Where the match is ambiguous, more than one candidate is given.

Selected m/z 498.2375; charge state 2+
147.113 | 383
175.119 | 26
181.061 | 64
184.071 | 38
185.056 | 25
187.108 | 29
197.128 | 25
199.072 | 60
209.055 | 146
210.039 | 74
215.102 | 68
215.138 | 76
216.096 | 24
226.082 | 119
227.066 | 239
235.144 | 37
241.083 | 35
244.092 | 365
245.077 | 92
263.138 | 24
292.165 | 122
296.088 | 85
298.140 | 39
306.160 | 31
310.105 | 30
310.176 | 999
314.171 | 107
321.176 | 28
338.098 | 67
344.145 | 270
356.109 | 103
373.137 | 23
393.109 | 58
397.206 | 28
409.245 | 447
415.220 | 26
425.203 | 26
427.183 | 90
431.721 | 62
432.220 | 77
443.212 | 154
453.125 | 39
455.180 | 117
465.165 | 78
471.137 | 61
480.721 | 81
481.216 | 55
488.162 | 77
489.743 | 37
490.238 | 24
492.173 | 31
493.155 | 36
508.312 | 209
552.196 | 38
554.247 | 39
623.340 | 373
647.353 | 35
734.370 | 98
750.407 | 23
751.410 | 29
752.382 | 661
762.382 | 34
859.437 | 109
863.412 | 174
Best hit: DQEDVVYK (almost certain)
Calculated mass: 994.4607 Da; Error: -0.3 ppm; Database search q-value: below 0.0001; From protein: Protein translocase subunit SecA (secA, Q6MR29); Precursor neutral mass: 994.460 Da; Stretches of unproven order: D1-Q2
Fragment annotation: 147.113 y1, 310.176 y2, 409.245 y3, 508.312 y4, 623.340 y5, 752.382 y6, 244.092 b2, 373.137 b3, 488.162 b4, 292.165 y2-H2O, 734.370 y6-H2O, 863.412 y7-NH3, 431.721 y7-H2O 2+, 226.082 b2-H2O, 227.066 b2-NH3, 356.109 b3-NH3, 471.137 b4-NH3, 216.096 a2, 187.108 int DV-CO, 215.102 int DV, 235.144 int VY-CO, 245.077 int ED, 263.138 int VY, 314.171 int DVV, 344.145 int EDV, 443.212 int EDVV

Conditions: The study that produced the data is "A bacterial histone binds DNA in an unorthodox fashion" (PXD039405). Conditions of this sample: organism: Bdellovibrio bacteriovorus; material: cells; extract: whole cell extract; method: Q Exactive, HCD, 120 min gradient. Proteins were cut into peptides with trypsin. The data were collected using HCD fragmentation.